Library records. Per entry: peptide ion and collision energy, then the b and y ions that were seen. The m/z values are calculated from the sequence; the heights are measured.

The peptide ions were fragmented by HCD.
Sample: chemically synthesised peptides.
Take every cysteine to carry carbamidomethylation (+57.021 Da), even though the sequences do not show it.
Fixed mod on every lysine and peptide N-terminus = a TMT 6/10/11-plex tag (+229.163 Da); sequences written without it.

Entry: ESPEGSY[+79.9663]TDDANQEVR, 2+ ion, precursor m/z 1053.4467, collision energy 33
175.119[37](y1) 274.187[38](y2) 359.213[82](b1) 403.230[8](y3) 446.245[96](b2)
531.289[10](y4) 543.298[5](b3) 645.331[9](y5) 672.340[45](b4) 716.369[100](y6)
729.362[10](b5) 816.394[9](b6) 830.828[8](y14^2) 831.396[57](y7) 874.344[6](y15^2)
946.422[5](y8) 1047.470[8](y9) 1059.423[6](b7) 1160.471[2](b8) 1275.498[21](b9)
1290.500[3](y10) 1377.532[4](y11) 1390.525[30](b10) 1434.553[20](y12) 1461.562[4](b11)
1563.596[4](y13) 1575.605[5](b12) 1660.649[17](y14) 1703.664[2](b13) 1747.681[8](y15)
1832.706[4](b14) 1931.775[3](b15)

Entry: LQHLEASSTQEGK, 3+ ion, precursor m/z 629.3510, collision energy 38
304.690[73](b3^2) 343.254[5](b1) 361.232[39](b4^2) 376.276[31](y1) 425.753[100](b5^2)
433.297[87](y2) 461.271[50](b6^2) 471.313[53](b2) 504.787[16](b7^2) 562.340[66](y3)
608.372[89](b3) 690.398[32](y4) 721.456[15](b4) 791.446[15](y5) 850.498[15](b5)
878.478[11](y6) 921.536[8](b6) 965.510[13](y7) 1008.568[5](b7) 1036.547[6](y8)

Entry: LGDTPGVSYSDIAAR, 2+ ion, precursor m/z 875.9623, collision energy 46
175.119[67](y1) 246.156[8](y2) 317.193[10](y3) 343.254[100](b1) 398.203[1](y7^2)
400.276[13](b2) 430.277[56](y4) 515.303[78](b3) 545.304[4](y5) 616.350[23](b4)
632.336[3](y6) 713.403[1](b5) 770.425[23](b6) 795.400[3](y7) 869.493[6](b7)
882.432[3](y8) 956.525[3](b8) 1038.521[2](y10) 1135.574[4](y11) 1236.622[3](y12)
1321.647[2](b11)

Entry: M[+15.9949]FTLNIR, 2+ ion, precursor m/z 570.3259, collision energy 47
175.119[100](y1) 288.203[13](y2) 377.206[8](b1) 402.246[8](y3) 515.330[41](y4)
524.274[6](b2) 616.378[9](y5) 625.322[9](b3) 738.406[2](b4) 763.446[17](y6)

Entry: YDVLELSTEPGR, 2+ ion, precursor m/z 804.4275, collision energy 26
175.119[10](y1) 329.193[100](y3) 393.234[17](b1) 458.236[4](y4) 508.260[58](b2)
559.283[5](y5) 607.329[16](b3) 646.315[8](y6) 720.413[23](b4) 759.400[28](y7)
849.456[36](b5) 888.442[11](y8) 962.540[12](b6) 1001.526[16](y9) 1049.572[8](b7)
1100.595[38](y10) 1150.619[3](b8) 1215.622[16](y11) 1279.662[53](b9) 1433.736[6](b11)

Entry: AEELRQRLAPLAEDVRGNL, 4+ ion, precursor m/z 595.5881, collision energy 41
132.102[3](y1) 301.207[7](b1) 371.551[15](b7^3) 409.245[5](b8^3) 414.742[6](b5^2)
430.250[22](b2) 432.924[5](b9^3) 459.267[3](y4) 465.275[9](b10^3) 478.772[2](b6^2)
502.970[11](b11^3) 526.649[6](b12^3) 542.293[1](y10^2) 556.822[4](b7^2) 558.336[61](y5)
559.292[38](b3) 569.663[9](b13^3) 569.992[23](y15^3) 607.687[30](y16^3) 608.006[100](b14^3)
613.364[3](b8^2) 641.028[3](b15^3) 648.883[2](b9^2) 650.701[1](y17^3) 673.363[17](y6)
697.409[4](b10^2) 712.404[2](y13^2) 776.434[3](y14^2) 802.405[15](y7) 873.442[22](y8)
911.505[4](b14^2) 986.527[6](y9) 1083.579[5](y10) 1154.616[1](y11)